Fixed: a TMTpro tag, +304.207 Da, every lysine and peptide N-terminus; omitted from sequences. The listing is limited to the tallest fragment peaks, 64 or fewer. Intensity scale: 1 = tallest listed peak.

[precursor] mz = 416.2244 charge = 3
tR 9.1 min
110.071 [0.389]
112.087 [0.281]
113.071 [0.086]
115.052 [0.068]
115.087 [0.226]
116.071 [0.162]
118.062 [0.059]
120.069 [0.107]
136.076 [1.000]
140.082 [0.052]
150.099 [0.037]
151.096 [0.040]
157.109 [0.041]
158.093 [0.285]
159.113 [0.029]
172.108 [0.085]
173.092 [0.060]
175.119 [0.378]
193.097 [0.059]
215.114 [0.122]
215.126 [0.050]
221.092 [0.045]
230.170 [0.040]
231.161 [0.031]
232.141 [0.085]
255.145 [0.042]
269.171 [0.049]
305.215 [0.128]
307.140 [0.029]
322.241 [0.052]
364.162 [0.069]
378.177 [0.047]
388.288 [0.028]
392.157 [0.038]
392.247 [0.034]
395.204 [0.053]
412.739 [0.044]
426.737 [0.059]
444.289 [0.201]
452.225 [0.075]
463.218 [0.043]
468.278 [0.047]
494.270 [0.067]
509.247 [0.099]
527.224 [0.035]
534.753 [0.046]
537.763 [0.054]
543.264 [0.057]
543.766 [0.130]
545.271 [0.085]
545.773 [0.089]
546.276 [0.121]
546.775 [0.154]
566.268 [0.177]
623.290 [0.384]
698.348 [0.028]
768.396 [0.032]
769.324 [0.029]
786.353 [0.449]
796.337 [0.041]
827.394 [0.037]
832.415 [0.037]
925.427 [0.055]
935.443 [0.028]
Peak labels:
mz,ion
175.119,y1 +R
232.141,y2 +G
395.204,y3 +Y
452.225,y4 +G
509.247,y5 +G
566.268,y6 +G
623.290,y7 +G
786.353,y8 +Y
231.161,b1++ +R
426.737,b6++
157.109,y1-H2O
158.093,y1-NH3
215.114,y2-NH3
378.177,y3-NH3
769.324,y8-NH3
193.097,YG-CO internal
221.092,YG internal
112.087,Imm-R-NH3
136.076,Imm-Y
305.215,whole tag
Candidates:
1. RYGGGGYGR [99%]
Formula: C48[13C]7H84N16[15N]2O15
Precursor mass error: -2.0 ppm
Intensity explained: 54%
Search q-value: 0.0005
Protein: Serine/arginine-rich splicing factor 2 (SRSF2, Q01130)
Location: 109-117
Species: Homo sapiens
Precursor neutral mass: 1245.651 Da

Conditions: Source organism: Homo sapiens. Sample conditions: strain: LNCaP; material: nuclear lysate. Enzyme: trypsin. The measurements used Orbitrap Exploris 480 as the mass spectrometer and HCD for fragmentation.